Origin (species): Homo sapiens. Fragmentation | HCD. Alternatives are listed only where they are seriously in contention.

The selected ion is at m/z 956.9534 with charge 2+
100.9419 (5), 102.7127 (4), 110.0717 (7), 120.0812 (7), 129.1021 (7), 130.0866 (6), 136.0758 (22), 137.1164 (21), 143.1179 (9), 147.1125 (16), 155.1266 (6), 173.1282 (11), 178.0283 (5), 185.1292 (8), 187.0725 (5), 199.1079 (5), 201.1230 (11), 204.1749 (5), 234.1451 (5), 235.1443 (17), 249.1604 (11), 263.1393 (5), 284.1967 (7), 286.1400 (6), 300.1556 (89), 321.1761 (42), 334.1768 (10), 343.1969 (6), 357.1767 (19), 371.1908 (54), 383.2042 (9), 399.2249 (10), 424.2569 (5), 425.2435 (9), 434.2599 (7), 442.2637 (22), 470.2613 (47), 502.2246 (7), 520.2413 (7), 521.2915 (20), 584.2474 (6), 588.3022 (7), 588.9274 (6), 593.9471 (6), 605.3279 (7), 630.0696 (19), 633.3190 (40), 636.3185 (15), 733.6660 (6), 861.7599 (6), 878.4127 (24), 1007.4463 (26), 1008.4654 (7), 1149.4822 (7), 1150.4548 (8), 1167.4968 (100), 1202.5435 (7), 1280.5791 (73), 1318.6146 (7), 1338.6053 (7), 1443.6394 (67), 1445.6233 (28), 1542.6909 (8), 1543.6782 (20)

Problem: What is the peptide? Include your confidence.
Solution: DLAK[+42.0106]YIC[+57.0215]ENQDSISSK
Reliability: 85%
Runners-up: [+42.0106]-DLAKYIC[+57.0215]ENQDSISSK, 15%
Too few site-determining ions to place the modification firmly.

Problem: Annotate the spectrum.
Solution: 147.1125 -> y1, 234.1451 -> y2, 321.1761 -> y3, 434.2599 -> y4, 521.2915 -> y5, 636.3185 -> y6, 878.4127 -> y8, 1007.4463 -> y9, 1167.4968 -> y10, 584.2474 -> y10²⁺, 1280.5791 -> y11, 1443.6394 -> y12, 300.1556 -> b3, 470.2613 -> b4, 633.3190 -> b5, 129.1021 -> y1-H2O, 130.0866 -> y1-NH3, 1149.4822 -> y10-H2O, 1150.4548 -> y10-NH3, 201.1230 -> a2, 442.2637 -> a4, 605.3279 -> a5, 185.1292 -> internal LA, 334.1768 -> internal K[+42.0106]Y, 136.0758 -> Imm-Y, 143.1179 -> Imm-K(ac)

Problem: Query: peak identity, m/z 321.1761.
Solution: Identity of m/z 321.1761: y3 - the last 3 residues (SSK), charge 1+.